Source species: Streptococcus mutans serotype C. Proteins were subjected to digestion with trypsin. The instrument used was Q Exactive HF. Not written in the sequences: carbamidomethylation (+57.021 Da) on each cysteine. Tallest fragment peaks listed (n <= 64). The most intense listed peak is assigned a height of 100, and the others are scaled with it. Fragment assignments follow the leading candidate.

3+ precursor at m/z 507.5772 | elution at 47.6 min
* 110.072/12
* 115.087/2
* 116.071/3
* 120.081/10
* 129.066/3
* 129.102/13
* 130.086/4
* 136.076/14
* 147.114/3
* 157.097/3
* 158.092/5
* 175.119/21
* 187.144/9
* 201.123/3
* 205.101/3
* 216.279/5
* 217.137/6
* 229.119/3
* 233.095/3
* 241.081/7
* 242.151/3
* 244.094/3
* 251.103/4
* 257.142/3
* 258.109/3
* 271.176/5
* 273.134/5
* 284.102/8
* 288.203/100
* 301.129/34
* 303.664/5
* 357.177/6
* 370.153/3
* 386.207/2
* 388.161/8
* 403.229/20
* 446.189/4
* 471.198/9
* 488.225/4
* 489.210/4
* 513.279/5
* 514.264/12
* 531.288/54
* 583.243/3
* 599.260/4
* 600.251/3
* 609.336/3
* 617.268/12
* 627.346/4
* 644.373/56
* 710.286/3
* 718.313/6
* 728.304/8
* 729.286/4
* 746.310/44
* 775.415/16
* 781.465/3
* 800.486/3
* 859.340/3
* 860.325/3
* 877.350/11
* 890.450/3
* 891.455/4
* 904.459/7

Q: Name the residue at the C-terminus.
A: Arginine, R.

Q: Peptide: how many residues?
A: Residue count: 12.

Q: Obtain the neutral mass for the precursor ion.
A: (m/z − 1.00728) × 3 = 1519.710 Da.

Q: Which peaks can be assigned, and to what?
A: 110.072 [immonium H], 136.076 [immonium Y], 158.092 [y1-NH3], 175.119 [y1], 201.123 [int DL-CO], 229.119 [int DL], 242.151 [int LQ], 244.094 [int QD], 257.142 [y4-H2O^2+], 258.109 [int QE], 271.176 [y2-NH3], 273.134 [a2], 288.203 [y2], 301.129 [b2], 357.177 [int LQD], 370.153 [b3-H2O], 386.207 [y3-NH3], 388.161 [b3], 403.229 [y3], 446.189 [int STQE], 471.198 [b4-H2O], 489.210 [b4], 513.279 [y4-H2O], 514.264 [y4-NH3], 531.288 [y4], 599.260 [b5-H2O], 617.268 [b5], 627.346 [y5-NH3], 644.373 [y5], 718.313 [a6], 728.304 [b6-H2O], 729.286 [b6-NH3], 746.310 [b6], 775.415 [y6], 859.340 [b7-H2O], 860.325 [b7-NH3], 877.350 [b7], 904.459 [y7]

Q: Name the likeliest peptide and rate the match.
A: YHSTQEMLQDLR, very strong

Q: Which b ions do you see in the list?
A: b2, b3, b4, b5, b6 and b7.

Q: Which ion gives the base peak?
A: Peak m/z 288.203 -> y2: the last 2 residues (LR), charge 1+.